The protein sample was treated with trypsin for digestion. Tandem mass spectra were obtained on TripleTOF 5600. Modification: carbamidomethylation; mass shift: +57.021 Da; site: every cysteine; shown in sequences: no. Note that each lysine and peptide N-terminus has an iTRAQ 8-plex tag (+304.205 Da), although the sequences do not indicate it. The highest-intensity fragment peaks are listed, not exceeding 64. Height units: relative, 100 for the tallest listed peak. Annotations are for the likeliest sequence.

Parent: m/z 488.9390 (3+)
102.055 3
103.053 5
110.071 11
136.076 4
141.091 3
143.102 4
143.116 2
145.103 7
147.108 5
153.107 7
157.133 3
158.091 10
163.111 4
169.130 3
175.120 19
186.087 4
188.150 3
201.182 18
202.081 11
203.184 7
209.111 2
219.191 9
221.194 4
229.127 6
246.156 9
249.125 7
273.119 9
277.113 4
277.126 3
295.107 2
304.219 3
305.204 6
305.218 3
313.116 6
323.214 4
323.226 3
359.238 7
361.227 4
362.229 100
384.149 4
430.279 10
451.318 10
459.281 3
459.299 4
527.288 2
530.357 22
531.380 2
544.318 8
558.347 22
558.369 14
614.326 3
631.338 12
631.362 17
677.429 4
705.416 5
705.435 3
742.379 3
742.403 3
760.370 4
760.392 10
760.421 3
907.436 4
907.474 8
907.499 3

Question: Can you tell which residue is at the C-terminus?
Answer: R (arginine).

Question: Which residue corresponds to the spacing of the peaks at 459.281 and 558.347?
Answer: Taking the difference yields 99.066, in agreement with valine (V), residue mass 99.068.

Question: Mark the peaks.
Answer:
175.12 y_1+
246.16 y_2+
359.24 y_3+
430.28 y_4+
544.32 y_5+
631.36 y_6+
760.39 y_7+
907.47 y_8+
362.23 b_1+
459.28 b_2+
558.35 b_3+
705.42 b_4+
158.09 y_1-NH3+
229.13 y_2-NH3+
527.29 y_5-NH3+
614.33 y_6-NH3+
742.38 y_7-H2O+
530.36 a_3+
677.43 a_4+
186.09 int(NA)
202.08 int(SN)
273.12 int(SNA)
102.06 immonium E

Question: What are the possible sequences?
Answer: GPVFESNAIAR
Match confidence: very strong
Could also be: -